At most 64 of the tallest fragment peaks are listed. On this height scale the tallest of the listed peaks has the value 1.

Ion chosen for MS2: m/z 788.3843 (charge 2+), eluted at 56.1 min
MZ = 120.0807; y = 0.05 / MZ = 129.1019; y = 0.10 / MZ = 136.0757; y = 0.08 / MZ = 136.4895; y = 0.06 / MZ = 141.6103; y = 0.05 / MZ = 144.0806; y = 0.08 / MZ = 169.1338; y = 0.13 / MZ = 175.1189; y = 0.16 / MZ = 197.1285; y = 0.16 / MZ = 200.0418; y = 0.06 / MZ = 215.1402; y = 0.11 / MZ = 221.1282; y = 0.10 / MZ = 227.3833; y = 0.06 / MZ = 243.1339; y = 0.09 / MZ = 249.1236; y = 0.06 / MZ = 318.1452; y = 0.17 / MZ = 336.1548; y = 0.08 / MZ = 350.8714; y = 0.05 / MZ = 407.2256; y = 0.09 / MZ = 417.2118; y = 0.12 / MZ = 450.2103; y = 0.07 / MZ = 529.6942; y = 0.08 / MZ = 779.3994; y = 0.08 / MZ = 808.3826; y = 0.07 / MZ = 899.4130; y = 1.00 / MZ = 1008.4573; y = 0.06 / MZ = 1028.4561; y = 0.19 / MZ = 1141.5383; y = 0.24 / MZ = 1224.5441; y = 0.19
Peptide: TFSVLEPGGPGGC[Carbamidomethyl]AAR (confidence 0.90)
Molecular formula: C67H106N20O22S
Calculated mass: 1574.7511 Da
Intensity explained: 64%
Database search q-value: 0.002
Protein match: N-acetylglucosamine-1-phosphodiester alpha-N-acetylglucosaminidase (NAGPA, Q9UK23)
Organism: Homo sapiens
Order not fixed by the main ion series: T1-F2, P7-A15
Fragment assignments:
- y_1, 175.1189
- y_10, 899.4130
- y_10++, 450.2103
- y_11, 1028.4561
- y_12, 1141.5383
- b_2, 249.1236
- b_3, 336.1548
- b_3-H2O, 318.1452
- b_4-H2O, 417.2118
- a_2, 221.1282
- int(LE-CO), 215.1402
- int(LE), 243.1339
- immonium F, 120.0807

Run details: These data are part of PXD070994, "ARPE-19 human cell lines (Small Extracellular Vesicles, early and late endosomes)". The sample under study is from Homo sapiens. Recorded for this sample: strain: ARPE-19; material: late endosomes; genotype: wild type. Proteins were subjected to digestion with trypsin. Acquisition was done on Q Exactive HF.